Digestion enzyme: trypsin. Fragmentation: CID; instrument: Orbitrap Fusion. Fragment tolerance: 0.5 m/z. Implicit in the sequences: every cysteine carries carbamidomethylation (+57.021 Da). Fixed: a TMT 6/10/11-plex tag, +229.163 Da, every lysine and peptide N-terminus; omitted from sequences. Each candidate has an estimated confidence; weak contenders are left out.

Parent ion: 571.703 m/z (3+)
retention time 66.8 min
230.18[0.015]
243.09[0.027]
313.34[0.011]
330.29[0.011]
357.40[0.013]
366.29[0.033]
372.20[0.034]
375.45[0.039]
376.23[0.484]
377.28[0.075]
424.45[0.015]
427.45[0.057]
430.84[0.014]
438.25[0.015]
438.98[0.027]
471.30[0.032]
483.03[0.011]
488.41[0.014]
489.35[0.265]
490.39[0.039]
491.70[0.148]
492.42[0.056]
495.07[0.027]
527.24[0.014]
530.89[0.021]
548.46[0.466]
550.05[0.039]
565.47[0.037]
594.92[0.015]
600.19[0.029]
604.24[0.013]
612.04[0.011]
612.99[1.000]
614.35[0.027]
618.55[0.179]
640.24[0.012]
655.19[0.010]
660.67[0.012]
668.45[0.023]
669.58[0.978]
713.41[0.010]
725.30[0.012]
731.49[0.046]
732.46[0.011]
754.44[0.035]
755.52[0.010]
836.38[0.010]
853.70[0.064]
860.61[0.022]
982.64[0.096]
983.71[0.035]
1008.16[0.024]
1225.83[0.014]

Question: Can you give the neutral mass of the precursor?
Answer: That works out to 1712.087 Da: (m/z − 1.00728) × 3.

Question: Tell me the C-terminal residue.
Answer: Lysine, symbol K.

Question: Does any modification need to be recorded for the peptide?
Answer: No, there is none to report.

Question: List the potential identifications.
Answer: IALLNVELELK 99%

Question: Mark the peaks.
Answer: y4++ = 366.29; y1 = 376.23; y1 isotope = 377.28; b6++ = 427.45; y2 = 489.35; y2 isotope = 490.39; b7++ = 491.70; b8++ = 548.46; b9++ = 612.99; y3 = 618.55; b10++ = 669.58; y4 = 731.49; y4 isotope = 732.46; b5 = 754.44; b5 isotope = 755.52; b6 = 853.70; y5 = 860.61; b7 = 982.64; b7 isotope = 983.71